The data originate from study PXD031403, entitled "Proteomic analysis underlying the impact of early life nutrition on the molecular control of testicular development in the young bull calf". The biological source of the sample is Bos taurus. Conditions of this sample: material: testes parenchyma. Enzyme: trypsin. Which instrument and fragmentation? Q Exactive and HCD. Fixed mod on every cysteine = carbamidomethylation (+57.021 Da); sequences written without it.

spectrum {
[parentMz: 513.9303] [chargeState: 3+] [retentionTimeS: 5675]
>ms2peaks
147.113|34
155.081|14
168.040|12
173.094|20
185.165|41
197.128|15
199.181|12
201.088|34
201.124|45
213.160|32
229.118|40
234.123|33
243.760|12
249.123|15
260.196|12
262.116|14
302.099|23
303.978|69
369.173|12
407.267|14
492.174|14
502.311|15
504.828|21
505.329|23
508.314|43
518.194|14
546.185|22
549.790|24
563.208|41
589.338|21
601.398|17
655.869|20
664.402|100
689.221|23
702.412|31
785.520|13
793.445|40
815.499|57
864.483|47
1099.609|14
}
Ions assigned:
* 147.113 = y1 +K
* 260.196 = y2 +I
* 407.267 = y3 +F
* 508.314 = y4 +T
* 664.402 = y6 +GV
* 793.445 = y7 +E
* 864.483 = y8 +A
* 262.116 = b2 +NF
* 492.174 = b4 +DD
* 563.208 = b5 +A
* 546.185 = b5-NH3
* 234.123 = a2
* 302.099 = int. DDA
Possible identities:
1. NFDDAIAEGVTFIK (confident)
Molecular formula: C70H106N16O23; Calculated monoisotopic mass: 1538.7617 Da; Mass error: +4.8 ppm; Cleavages seen: 10 of 13; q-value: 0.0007; Species: Bos taurus; Residues whose order the peaks leave open: N1-F2, G9-V10